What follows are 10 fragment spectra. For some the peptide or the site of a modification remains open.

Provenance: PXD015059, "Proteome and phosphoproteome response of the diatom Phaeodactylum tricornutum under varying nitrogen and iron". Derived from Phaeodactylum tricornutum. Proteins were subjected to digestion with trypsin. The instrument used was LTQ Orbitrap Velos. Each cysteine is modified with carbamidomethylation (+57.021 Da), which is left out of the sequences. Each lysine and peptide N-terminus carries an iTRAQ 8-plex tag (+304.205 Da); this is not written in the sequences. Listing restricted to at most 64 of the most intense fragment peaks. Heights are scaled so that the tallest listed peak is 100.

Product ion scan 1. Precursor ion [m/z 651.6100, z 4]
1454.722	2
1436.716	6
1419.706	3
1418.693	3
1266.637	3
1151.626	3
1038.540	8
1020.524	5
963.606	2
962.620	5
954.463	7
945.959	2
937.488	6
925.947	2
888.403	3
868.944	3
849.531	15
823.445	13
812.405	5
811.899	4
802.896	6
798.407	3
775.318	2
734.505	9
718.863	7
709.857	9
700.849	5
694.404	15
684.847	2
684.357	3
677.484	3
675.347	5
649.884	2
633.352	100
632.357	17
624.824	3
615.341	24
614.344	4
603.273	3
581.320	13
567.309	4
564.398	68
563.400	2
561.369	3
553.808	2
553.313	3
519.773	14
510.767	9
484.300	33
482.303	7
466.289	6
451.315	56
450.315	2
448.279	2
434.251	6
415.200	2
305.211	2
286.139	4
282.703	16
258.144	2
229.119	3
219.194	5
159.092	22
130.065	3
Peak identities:
m/z 451.315: y1
m/z 564.398: y2
m/z 282.703: y2++
m/z 677.484: y3
m/z 734.505: y4
m/z 849.531: y5
m/z 962.620: y6
m/z 434.251: b1
m/z 581.320: b2
m/z 694.404: b3
m/z 823.445: b4
m/z 937.488: b5
m/z 1038.540: b6
m/z 1151.626: b7
m/z 1266.637: b8
m/z 1454.722: b10
m/z 1020.524: b6-H2O
m/z 1436.716: b10-H2O
m/z 229.119: internal ID
m/z 286.139: internal LDG
m/z 159.092: W immonium
m/z 305.211: whole tag
Proposed sequence: EFIENTIDTSWLDGIIK as its M+1 isotope
Match confidence: 0.99
Other possibilities: none close
Share of listed intensity explained: 47%; Backbone bonds with an ion: 15 of 16; Organism: Phaeodactylum tricornutum; Neutral mass: 2602.411 Da (M+1 peak); Order not fixed by the main ion series: T9-S10

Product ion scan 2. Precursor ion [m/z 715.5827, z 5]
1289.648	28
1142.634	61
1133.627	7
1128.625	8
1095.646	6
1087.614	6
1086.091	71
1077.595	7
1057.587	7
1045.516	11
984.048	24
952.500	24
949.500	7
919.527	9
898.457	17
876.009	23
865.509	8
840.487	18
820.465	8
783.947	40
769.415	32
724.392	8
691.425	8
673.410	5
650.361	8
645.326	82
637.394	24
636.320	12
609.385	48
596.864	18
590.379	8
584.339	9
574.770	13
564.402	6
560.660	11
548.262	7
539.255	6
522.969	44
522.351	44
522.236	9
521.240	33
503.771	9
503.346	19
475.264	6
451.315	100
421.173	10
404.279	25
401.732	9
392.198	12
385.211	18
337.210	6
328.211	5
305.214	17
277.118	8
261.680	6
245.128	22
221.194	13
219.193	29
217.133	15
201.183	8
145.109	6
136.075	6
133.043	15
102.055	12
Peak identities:
m/z 451.315: y1
m/z 522.351: y2
m/z 261.680: y2++
m/z 609.385: y3
m/z 769.415: y4
m/z 385.211: y4++
m/z 898.457: y5
m/z 1045.516: y6
m/z 1289.648: y8
m/z 645.326: y8++
m/z 404.279: b1
m/z 503.346: b2
m/z 590.379: b3
m/z 691.425: b4
m/z 820.465: b5
m/z 949.500: b6
m/z 783.947: b9++
m/z 840.487: b10++
m/z 876.009: b11++
m/z 919.527: b12++
m/z 984.048: b13++
m/z 1057.587: b14++
m/z 1086.091: b15++
m/z 1142.634: b16++
m/z 636.320: y8-H2O++
m/z 673.410: b4-H2O
m/z 1133.627: b16-H2O++
m/z 217.133: internal PF-CO
m/z 245.128: internal PF
m/z 277.118: internal EF
m/z 392.198: internal PFF
m/z 421.173: internal SEFG
m/z 521.240: internal PFFE
m/z 102.055: E immonium
m/z 133.043: C(cam) immonium
m/z 305.214: whole tag
Proposed sequence: VVSTEEGQKLASEFGIPFFECSAK as its M+1 isotope
Match confidence: 0.99
Other possibilities: none close
Share of listed intensity explained: 73%; Backbone bonds with an ion: 20 of 23; Organism: Phaeodactylum tricornutum; Neutral mass: 3572.877 Da (M+1 peak); Order not fixed by the main ion series: G7-K9, P17-F18

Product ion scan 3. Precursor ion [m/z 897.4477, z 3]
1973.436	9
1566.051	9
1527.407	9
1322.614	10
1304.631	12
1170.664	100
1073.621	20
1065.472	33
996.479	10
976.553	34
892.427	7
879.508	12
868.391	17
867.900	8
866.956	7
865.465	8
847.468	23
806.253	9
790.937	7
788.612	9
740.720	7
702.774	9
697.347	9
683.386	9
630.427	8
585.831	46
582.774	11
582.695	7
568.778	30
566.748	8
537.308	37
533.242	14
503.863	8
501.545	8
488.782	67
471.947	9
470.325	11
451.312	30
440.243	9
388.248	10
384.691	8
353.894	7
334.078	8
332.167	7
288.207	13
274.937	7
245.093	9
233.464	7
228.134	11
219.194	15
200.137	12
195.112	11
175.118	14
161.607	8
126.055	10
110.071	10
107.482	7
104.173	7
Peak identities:
m/z 175.118: y1
m/z 683.386: y7
m/z 879.508: y9
m/z 976.553: y10
m/z 488.782: y10++
m/z 1073.621: y11
m/z 1170.664: y12
m/z 585.831: y12++
m/z 537.308: b2
m/z 1065.472: b8-H3PO4
m/z 1322.614: b11-H3PO4
m/z 195.112: internal PP
Proposed sequence: TMT(ph)N(deam)DAGSVASVPPPPVISGGPPR as its M+1 isotope
Match confidence: 0.85
Other possibilities: none close
Share of listed intensity explained: 45%; Backbone bonds with an ion: 7 of 23; Organism: Phaeodactylum tricornutum; Neutral mass: 2689.321 Da (M+1 peak); Order not fixed by the main ion series: T1-M2, T3-V12, P16-V17, I18-P23

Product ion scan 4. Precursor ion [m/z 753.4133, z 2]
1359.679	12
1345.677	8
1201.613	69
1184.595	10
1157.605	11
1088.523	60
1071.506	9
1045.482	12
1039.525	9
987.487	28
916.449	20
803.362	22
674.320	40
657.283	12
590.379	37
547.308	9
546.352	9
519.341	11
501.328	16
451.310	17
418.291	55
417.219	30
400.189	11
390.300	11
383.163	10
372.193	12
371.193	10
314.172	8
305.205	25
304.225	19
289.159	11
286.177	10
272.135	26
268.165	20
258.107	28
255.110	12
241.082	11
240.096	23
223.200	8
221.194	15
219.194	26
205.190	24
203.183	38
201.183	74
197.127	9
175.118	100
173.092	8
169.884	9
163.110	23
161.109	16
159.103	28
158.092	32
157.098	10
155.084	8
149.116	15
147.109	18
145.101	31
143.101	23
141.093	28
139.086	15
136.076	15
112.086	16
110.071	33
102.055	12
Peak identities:
m/z 175.118: y1
m/z 289.159: y2
m/z 417.219: y3
m/z 674.320: y5
m/z 803.362: y6
m/z 916.449: y7
m/z 987.487: y8
m/z 1088.523: y9
m/z 418.291: b1
m/z 519.341: b2
m/z 590.379: b3
m/z 158.092: y1-NH3
m/z 272.135: y2-NH3
m/z 400.189: y3-NH3
m/z 657.283: y5-NH3
m/z 1071.506: y9-NH3
m/z 501.328: b2-H2O
m/z 390.300: a1
m/z 268.165: internal TAL-H2O
m/z 286.177: internal TAL
m/z 314.172: internal ALE
m/z 371.193: internal LEQ
m/z 102.055: E immonium
m/z 112.086: R-NH3 immonium
Proposed sequence: LTALEQQ(deam)QNR
Match confidence: 0.80
Other possibilities: LTALEQ(deam)QQNR, probability 0.15
Same sequence; the site is what is uncertain.
Organism: Phaeodactylum tricornutum; Neutral mass: 1504.812 Da

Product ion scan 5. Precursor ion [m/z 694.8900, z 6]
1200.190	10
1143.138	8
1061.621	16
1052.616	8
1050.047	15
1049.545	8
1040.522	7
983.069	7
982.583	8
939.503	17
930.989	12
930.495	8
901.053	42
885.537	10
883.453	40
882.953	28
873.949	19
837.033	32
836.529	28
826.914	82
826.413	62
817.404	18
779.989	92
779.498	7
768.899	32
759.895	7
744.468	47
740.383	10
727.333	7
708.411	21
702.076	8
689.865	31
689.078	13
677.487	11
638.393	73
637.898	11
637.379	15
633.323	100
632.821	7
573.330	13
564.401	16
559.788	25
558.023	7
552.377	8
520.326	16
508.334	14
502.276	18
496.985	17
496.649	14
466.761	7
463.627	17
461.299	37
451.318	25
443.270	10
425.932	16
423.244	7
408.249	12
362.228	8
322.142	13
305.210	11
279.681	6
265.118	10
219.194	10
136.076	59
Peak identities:
m/z 451.318: y1
m/z 508.334: y2
m/z 637.379: y3
m/z 708.411: y4
m/z 423.244: y5++
m/z 466.761: y6++
m/z 502.276: y7++
m/z 559.788: y8++
m/z 633.323: y9++
m/z 689.865: y10++
m/z 740.383: y11++
m/z 768.899: y12++
m/z 826.413: y13++
m/z 882.953: y14++
m/z 939.503: y15++
m/z 1049.545: y17++
m/z 362.228: b1
m/z 461.299: b2
m/z 552.377: b5++
m/z 638.393: b7++
m/z 744.468: b9++
m/z 779.989: b10++
m/z 836.529: b11++
m/z 901.053: b12++
m/z 982.583: b13++
m/z 1061.621: b15++
m/z 1143.138: b16++
m/z 759.895: y12-H2O++
m/z 817.404: y13-H2O++
m/z 873.949: y14-H2O++
m/z 930.495: y15-H2O++
m/z 930.989: y15-NH3++
m/z 1040.522: y17-H2O++
m/z 1052.616: b15-H2O++
m/z 265.118: internal YT
m/z 136.076: Y immonium
m/z 305.210: whole tag
m/z 826.914: y13++ 13C
m/z 837.033: b11++ 13C
m/z 883.453: y14++ 13C
m/z 1050.047: y17++ 13C
Proposed sequence: GVPLKGDIVAIEYTGYLIDGTIFDASHAEGK as its M+2 isotope
Match confidence: 0.99
Other possibilities: none close
Share of listed intensity explained: 81%; Backbone bonds with an ion: 26 of 30; Organism: Phaeodactylum tricornutum; Neutral mass: 4163.296 Da (M+2 peak); Order not fixed by the main ion series: P3-K5, G6-D7, I8-V9

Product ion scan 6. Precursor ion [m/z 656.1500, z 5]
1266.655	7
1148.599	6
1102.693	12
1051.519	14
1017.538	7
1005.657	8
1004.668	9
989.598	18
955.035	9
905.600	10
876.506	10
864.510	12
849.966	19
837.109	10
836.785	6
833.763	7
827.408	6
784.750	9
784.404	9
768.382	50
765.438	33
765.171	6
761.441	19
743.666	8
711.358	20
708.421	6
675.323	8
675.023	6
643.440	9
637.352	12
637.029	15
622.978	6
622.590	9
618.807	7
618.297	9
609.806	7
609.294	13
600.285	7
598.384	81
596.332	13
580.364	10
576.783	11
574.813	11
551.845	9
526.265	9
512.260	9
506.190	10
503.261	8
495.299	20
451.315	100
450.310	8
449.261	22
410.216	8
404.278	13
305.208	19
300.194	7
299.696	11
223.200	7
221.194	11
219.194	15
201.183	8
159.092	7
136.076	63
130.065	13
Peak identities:
m/z 451.315: y1
m/z 598.384: y2
m/z 299.696: y2++
m/z 761.441: y3
m/z 849.966: y8++
m/z 955.035: y10++
m/z 637.029: y10+++
m/z 836.785: y15+++
m/z 449.261: b2
m/z 596.332: b3
m/z 711.358: b4
m/z 768.382: b5
m/z 1051.519: b7
m/z 506.190: internal FDNE
m/z 643.440: internal PLK
m/z 136.076: Y immonium
m/z 159.092: W immonium
Proposed sequence: SGFDGPWTTNPLKFDNEYFK as its M+1 isotope
Match confidence: 0.90
Other possibilities: SGFDGPWTTN(deam)PLKFDNEYFK, probability 0.10
Deamidation and a 13C precursor both add about 1 Da.
Share of listed intensity explained: 50%; Backbone bonds with an ion: 10 of 19; Organism: Phaeodactylum tricornutum; Neutral mass: 3275.714 Da (M+1 peak); Order not fixed by the main ion series: S1-G2, P6-W7, T8-N10, P11-L12, K13-E17

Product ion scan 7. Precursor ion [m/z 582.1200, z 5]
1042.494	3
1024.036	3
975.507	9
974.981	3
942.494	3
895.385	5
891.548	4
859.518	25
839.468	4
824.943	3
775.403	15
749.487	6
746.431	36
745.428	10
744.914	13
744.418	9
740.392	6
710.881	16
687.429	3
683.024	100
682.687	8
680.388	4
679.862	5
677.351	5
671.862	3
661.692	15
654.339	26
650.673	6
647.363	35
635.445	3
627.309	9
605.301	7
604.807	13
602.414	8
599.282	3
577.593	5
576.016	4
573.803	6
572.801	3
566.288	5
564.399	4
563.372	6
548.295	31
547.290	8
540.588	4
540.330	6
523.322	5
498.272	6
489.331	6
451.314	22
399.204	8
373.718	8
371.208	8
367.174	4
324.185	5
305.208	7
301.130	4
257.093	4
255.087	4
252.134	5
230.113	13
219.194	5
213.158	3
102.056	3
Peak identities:
m/z 230.113: y2
m/z 367.174: y3
m/z 547.290: y6++
m/z 604.807: y7++
m/z 654.339: y8++
m/z 710.881: y9++
m/z 775.403: y10++
m/z 824.943: y11++
m/z 975.507: y14++
m/z 650.673: y14+++
m/z 1024.036: y15++
m/z 683.024: y15+++
m/z 548.295: b3
m/z 647.363: b4
m/z 746.431: b5
m/z 859.518: b6
m/z 213.158: internal VL
m/z 252.134: internal PPG
m/z 399.204: internal PPGF
m/z 498.272: internal PPGFV
m/z 627.309: internal PPGFVE
m/z 102.056: E immonium
Proposed sequence: GADVVLPPGFVELVDFM(ox)KHPN as its M+1 isotope
Match confidence: 0.99
Other possibilities: none close
Share of listed intensity explained: 60%; Backbone bonds with an ion: 13 of 20; Organism: Phaeodactylum tricornutum; Neutral mass: 2905.564 Da (M+1 peak); Order not fixed by the main ion series: G1-D3, P8-F10, F16-K18, P20-N21

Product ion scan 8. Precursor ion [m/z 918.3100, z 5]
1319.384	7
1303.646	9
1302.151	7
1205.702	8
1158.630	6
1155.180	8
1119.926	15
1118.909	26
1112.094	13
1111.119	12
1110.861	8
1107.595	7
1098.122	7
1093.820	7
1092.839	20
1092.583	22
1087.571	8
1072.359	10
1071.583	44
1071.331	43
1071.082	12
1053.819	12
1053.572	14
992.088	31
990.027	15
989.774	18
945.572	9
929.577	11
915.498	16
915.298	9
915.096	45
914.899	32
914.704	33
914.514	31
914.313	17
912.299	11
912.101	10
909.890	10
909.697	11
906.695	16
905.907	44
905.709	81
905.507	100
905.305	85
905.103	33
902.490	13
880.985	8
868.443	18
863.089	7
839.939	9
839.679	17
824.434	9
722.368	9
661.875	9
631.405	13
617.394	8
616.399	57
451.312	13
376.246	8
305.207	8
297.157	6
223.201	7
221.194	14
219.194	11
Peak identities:
m/z 661.875: y10++
m/z 824.434: y13++
m/z 880.985: y14++
m/z 722.368: y17+++
m/z 1302.151: y21++
m/z 868.443: y21+++
m/z 1118.909: y28+++
m/z 376.246: b1
m/z 631.405: b4
m/z 616.399: b7++
m/z 992.088: b14++
m/z 1098.122: b16++
m/z 1107.595: b26+++
m/z 905.103: p-CH4SO^5
m/z 914.313: p-H2O^5
m/z 914.514: p-NH3^5
m/z 905.305: p-CH4SO^5 13C
m/z 905.507: p-CH4SO^5 13C2
m/z 905.709: p-CH4SO^5 13C3
Proposed sequence: AAALPAKPPTLDDIPDLIEQM(ox)LTSHGEQSAAATKR as its M+2 isotope
Match confidence: 0.55
Other possibilities: none close
Neutral mass: 4586.514 Da (M+2 peak)

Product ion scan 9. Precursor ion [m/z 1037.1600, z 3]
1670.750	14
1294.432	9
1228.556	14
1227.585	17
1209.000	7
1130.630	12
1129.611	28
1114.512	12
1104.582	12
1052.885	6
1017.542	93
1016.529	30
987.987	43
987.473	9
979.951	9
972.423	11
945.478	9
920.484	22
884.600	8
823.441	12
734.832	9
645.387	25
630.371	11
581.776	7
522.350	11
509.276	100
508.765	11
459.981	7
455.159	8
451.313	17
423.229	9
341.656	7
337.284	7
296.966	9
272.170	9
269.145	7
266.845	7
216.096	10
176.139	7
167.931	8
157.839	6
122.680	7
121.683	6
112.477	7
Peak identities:
m/z 451.313: y1
m/z 522.350: y2
m/z 823.441: y5
m/z 920.484: y6
m/z 1017.542: y7
m/z 509.276: y7++
m/z 1104.582: y8
m/z 1114.512: b8
m/z 1227.585: b9
m/z 645.387: b4-H3PO4
m/z 945.478: b7-H3PO4
m/z 1016.529: b8-H3PO4
m/z 1129.611: b9-H3PO4
m/z 216.096: internal TN
Proposed sequence: S(ph)ASIGENAIGTTTNTDSSPPGDEAK as its M+1 isotope
Match confidence: 0.45
Other possibilities: SAS(ph)IGENAIGTTTNTDSSPPGDEAK as its M+1 isotope, probability 0.30; S(ph)ASIGENAIGTTTN(deam)TDSSPPGDEAK, probability 0.15
Organism: Phaeodactylum tricornutum; Neutral mass: 3108.458 Da (M+1 peak)

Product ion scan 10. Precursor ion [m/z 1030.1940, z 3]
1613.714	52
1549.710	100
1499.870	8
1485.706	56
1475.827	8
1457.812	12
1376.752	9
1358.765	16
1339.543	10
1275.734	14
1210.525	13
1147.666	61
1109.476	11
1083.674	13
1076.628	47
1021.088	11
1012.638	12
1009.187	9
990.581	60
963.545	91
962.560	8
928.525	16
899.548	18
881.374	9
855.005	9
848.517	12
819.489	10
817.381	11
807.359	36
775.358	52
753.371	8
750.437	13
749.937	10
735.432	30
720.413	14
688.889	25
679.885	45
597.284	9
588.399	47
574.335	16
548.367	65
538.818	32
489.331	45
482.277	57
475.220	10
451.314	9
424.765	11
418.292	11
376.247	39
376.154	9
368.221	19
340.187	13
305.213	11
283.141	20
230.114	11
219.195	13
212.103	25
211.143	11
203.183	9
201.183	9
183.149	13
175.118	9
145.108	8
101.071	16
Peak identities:
m/z 175.118: y1
m/z 881.374: y7
m/z 1613.714: y13
m/z 807.359: y13++
m/z 376.247: b1
m/z 489.331: b2
m/z 588.399: b3
m/z 735.432: b4
m/z 848.517: b5
m/z 963.545: b6
m/z 1076.628: b7
m/z 1147.666: b8
m/z 1275.734: b9
m/z 1376.752: b10
m/z 1475.827: b11
m/z 899.548: b6-CH4SO
m/z 1358.765: b10-H2O
m/z 1457.812: b11-H2O
m/z 340.187: internal PLE
m/z 376.154: internal M(ox)LD
m/z 475.220: internal VM(ox)LD
m/z 101.071: Q immonium
m/z 305.213: whole tag
Proposed sequence: AIVM(ox)LDLAQTVPLETYEHM(diox)AFMGR
Match confidence: 0.50
Other possibilities: AIVM(ox)LDLAQTVPLETYEHMAFM(diox)GR, probability 0.35
Same sequence; the site is what is uncertain.
Organism: Phaeodactylum tricornutum; Neutral mass: 3087.560 Da